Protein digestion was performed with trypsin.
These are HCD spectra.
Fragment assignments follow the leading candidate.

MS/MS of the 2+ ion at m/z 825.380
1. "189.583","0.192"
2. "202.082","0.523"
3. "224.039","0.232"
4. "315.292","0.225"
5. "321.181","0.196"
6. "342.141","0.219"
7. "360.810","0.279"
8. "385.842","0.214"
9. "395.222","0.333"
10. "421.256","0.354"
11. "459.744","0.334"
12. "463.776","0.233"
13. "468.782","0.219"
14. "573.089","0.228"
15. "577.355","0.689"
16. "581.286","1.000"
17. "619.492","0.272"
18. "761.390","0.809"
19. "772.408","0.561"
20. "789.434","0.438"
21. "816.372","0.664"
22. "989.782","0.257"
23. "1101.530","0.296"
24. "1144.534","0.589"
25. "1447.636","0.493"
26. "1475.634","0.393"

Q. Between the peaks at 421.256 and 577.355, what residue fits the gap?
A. Spacing 156.099 -> arginine (R), residue mass 156.101.

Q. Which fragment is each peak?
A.
421.256 y3+ +FVR
577.355 y4+ +R
789.434 y6+ +PD
459.744 y7++ +E
581.286 y10++ +GGE
202.082 b2+ +SN
1475.634 b14+
772.408 y6-NH3+
1144.534 y10-NH3+
342.141 b4-H2O+
1447.636 a14+
816.372 p-H2O++

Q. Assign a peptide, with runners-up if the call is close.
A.
#1 SNTGEGGEEPDRFVR, probability 0.99

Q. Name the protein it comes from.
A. Glutamate synthase [NADPH] large chain (gltB, Q8KFC6), residues 917 to 931.

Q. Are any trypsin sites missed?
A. 1, after R12.

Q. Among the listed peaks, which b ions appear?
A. b2 and b14.

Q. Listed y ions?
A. y3, y4, y6, y7 and y10.